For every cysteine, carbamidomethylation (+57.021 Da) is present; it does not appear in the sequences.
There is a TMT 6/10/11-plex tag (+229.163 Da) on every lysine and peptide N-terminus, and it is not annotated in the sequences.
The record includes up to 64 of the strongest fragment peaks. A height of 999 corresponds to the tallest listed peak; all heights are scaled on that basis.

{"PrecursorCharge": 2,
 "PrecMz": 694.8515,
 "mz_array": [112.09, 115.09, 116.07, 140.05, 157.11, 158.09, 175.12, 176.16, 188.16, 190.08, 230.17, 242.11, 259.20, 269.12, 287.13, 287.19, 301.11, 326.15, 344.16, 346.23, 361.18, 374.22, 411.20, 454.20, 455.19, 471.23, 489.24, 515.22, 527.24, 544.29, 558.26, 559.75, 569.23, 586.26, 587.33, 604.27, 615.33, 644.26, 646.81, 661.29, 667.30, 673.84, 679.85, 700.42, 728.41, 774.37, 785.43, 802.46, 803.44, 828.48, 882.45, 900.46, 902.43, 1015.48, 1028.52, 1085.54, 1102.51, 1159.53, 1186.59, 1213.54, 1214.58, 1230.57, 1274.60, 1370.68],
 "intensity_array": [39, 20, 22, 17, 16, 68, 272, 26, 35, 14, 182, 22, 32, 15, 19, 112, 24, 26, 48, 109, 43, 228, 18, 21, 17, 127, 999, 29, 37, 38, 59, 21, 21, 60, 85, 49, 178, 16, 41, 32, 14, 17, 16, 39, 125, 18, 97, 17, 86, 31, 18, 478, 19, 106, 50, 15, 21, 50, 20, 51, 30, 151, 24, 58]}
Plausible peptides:
1. GSP(ox)GALGDQGER | 90%
Modifications: oxidation on P3
Calculated mass: 1387.6895 Da
Explained intensity: 81%
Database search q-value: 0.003
Protein: Fibrillar collagen NC1 domain-containing protein (NEMVEDRAFT_v1g205652, A7S288)
Protein positions: 287-298
Protein's organism: Nematostella vectensis
Residues the ladder does not order: none
Explained peaks: 112.09 -> immonium R-NH3, 157.11 -> y1-H2O, 158.09 -> y1-NH3, 175.12 -> y1, 230.17 -> cleaved tag, 242.11 -> int. P(ox)GA, 259.20 -> a1, 287.13 -> y2-NH3, 287.19 -> b1, 301.11 -> int. GDQ, 344.16 -> y3-NH3, 346.23 -> a2, 361.18 -> y3, 374.22 -> b2, 471.23 -> y4-H2O, 489.24 -> y4, 527.24 -> int. P(ox)GALGD, 544.29 -> b4, 586.26 -> y5-H2O, 587.33 -> a5, 604.27 -> y5, 615.33 -> b5, 644.26 -> y6-NH3, 661.29 -> y6, 700.42 -> a6, 728.41 -> b6, 774.37 -> y7, 785.43 -> b7, 882.45 -> b8-H2O, 900.46 -> b8, 902.43 -> y9, 1015.48 -> y10, 1028.52 -> b9, 1085.54 -> b10, 1102.51 -> y11, 1186.59 -> a11, 1214.58 -> b11

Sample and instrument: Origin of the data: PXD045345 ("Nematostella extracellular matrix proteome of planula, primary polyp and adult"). Organism of origin: Nematostella vectensis. Sample details: material: decellularized mesoglea (extracellular matrix). Digested with trypsin. Note that the instrument was Q Exactive.